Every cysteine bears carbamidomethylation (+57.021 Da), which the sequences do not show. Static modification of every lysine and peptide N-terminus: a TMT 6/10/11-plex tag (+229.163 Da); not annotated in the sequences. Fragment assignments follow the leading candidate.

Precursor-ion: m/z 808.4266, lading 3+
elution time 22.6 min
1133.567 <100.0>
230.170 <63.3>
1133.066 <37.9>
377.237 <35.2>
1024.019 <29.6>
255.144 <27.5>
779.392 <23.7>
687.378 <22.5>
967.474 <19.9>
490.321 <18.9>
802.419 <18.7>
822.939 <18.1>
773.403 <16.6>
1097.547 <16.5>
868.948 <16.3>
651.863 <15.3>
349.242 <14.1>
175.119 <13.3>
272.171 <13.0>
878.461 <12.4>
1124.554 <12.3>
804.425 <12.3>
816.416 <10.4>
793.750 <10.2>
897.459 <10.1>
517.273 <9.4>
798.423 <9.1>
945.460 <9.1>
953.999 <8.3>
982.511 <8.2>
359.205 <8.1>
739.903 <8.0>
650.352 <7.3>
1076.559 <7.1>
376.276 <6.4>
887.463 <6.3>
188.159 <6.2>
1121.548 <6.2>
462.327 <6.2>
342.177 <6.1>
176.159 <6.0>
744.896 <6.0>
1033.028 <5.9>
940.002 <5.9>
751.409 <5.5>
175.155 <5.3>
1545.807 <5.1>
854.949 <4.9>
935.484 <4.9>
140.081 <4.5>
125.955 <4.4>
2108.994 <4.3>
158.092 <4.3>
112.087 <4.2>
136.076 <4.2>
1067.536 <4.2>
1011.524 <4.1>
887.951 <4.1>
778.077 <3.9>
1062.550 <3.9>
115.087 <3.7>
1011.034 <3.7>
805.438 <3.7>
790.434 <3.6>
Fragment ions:
175.119 → y1 +R
272.171 → y2 +P
359.205 → y3 +S
517.273 → y5 +GT
687.378 → y7 +GL
816.416 → y8 +E
945.460 → y9 +E
651.863 → y10 2+ +K
744.896 → y12 2+ +GE
1545.807 → y13 +G
773.403 → y13 2+
822.939 → y14 2+ +V
887.463 → y15 2+ +E
967.474 → y16 2+ +C
1024.019 → y17 2+ +I
377.237 → b1 +F
490.321 → b2 +I
650.352 → b3 +C
779.392 → b4 +E
878.461 → b5 +V
935.484 → b6 +G
1121.548 → b8 +GE
739.903 → b9 2+ +K
804.425 → b10 2+ +E
868.948 → b11 2+ +E
897.459 → b12 2+ +G
953.999 → b13 2+ +L
982.511 → b14 2+ +G
1033.028 → b15 2+ +T
1076.559 → b16 2+ +S
158.092 → y1-NH3
255.144 → y2-NH3
342.177 → y3-NH3
1067.536 → b16-H2O 2+
349.242 → a1
462.327 → a2
802.419 → prec-H2O 3+
112.087 → imm(R-NH3)
230.170 → cleaved tag
Ranked matches:
- FICEVGGEKEEGLGTSPR, probability 99%
Mods: only the fixed ones
Calculated mass: 2422.2568 Da
Mass error: +0.5 ppm
Share of listed intensity explained: 66%
Bond coverage: 16 of 17
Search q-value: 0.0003
Neutral mass: 2422.258 Da
Order not shown by the fragments: G7-E8

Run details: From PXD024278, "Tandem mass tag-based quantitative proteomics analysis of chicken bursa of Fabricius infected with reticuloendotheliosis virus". The analysed material came from Gallus gallus. Conditions of this sample: strain: specific-pathogen-free chicken; material: bursa of Fabricius; fraction: 8. Proteolysis: trypsin. Measured on Q Exactive Plus (HCD).